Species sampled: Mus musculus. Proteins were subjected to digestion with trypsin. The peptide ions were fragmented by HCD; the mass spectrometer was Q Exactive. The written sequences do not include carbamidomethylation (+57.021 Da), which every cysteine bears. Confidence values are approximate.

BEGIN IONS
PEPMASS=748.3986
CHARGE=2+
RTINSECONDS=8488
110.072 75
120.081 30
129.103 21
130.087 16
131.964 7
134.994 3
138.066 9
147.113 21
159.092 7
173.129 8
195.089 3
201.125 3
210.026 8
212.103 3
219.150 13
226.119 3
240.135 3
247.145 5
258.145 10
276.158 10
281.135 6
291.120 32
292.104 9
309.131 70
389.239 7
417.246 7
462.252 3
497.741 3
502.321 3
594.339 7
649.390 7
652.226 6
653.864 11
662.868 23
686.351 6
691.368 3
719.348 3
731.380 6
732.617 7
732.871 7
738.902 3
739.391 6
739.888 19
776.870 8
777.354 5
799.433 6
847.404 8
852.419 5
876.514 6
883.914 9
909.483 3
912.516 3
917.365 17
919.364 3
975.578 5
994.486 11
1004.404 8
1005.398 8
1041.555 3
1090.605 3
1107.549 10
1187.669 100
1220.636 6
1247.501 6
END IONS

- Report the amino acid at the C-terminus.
  That is lysine (K).

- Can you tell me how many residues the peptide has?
  The peptide has 13 residues.

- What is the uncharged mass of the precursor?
  1494.783 Da, where the mass equals 2 times (m/z − 1.00728).

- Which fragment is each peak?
  y1 = 147.113, y2 = 276.158, y3 = 389.239, y4 = 502.321, y5 = 649.390, y7 = 876.514, y8 = 975.578, y9 = 1090.605, y10 = 1187.669, y10(2+) = 594.339, y11(2+) = 662.868, y12(2+) = 691.368, b3 = 309.131, b7 = 719.348, b8 = 847.404, b9 = 994.486, b9(2+) = 497.741, b10 = 1107.549, b11 = 1220.636, y1-H2O = 129.103, y1-NH3 = 130.087, y2-H2O = 258.145, y11-H2O(2+) = 653.864, b3-H2O = 291.120, b3-NH3 = 292.104, a3 = 281.135, precursor-H2O(2+) = 739.391, precursor-NH3(2+) = 739.888, int. GH = 195.089, int. PDVVQF = 686.351, imm(H) = 110.072, imm(F) = 120.081

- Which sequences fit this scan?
  #1 NGHPDVVQFLLEK (0.99)

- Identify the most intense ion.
  The ion y10 gives the peak at m/z 1187.669; it corresponds to the last 10 residues (PDVVQFLLEK), charge 1+.

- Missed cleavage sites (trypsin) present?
  Count: 0.

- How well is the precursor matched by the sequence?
  The calculated m/z is 748.3988, so the error is -0.3 ppm.